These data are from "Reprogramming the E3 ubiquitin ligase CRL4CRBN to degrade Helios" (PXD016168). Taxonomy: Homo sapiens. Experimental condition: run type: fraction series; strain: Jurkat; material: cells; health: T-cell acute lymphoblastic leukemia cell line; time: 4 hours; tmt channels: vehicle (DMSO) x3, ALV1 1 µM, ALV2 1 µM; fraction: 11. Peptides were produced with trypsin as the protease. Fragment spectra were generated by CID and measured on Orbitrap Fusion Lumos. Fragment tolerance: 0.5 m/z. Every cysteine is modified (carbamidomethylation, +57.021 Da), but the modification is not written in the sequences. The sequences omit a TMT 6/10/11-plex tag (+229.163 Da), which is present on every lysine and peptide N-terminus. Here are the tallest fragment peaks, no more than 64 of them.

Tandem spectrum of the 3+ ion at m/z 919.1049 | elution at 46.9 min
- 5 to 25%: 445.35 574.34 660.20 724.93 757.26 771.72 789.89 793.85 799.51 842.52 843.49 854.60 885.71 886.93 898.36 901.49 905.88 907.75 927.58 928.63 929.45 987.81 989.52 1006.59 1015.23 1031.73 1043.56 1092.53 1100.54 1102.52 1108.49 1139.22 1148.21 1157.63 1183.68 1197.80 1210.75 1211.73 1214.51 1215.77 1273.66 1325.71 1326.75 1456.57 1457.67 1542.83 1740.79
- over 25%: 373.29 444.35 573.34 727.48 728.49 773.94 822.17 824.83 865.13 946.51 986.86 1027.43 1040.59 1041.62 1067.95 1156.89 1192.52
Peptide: TNGAPEQIGLDESGGGGGSDPGEAPTR
Confidence in the match: confident, 99%
Modifications: only the fixed ones | Formula: C109[13C]4H180N33[15N]O46 | Calculated mass: 2754.2895 Da | Explained intensity: 40% | Backbone bonds with an ion: 16 of 26 | Taxon: Homo sapiens | Precursor neutral mass: 2754.293 Da
Annotated peaks: 373.29 (y3) | 444.35 (y4) | 445.35 (b2) | 573.34 (y5) | 574.34 (y5 isotope) | 727.48 (y7) | 771.72 (b13 2+) | 799.51 (b6) | 842.52 (y8) | 843.49 (y8 isotope) | 885.71 (b17 2+) | 927.58 (b7) | 928.63 (b7 isotope) | 1015.23 (b20 2+) | 1040.59 (b8) | 1041.62 (b8 isotope) | 1043.56 (y11) | 1100.54 (y12) | 1156.89 (b23 2+) | 1157.63 (y13) | 1192.52 (b24 2+) | 1210.75 (b10) | 1214.51 (y14) | 1325.71 (b11) | 1326.75 (b11 isotope)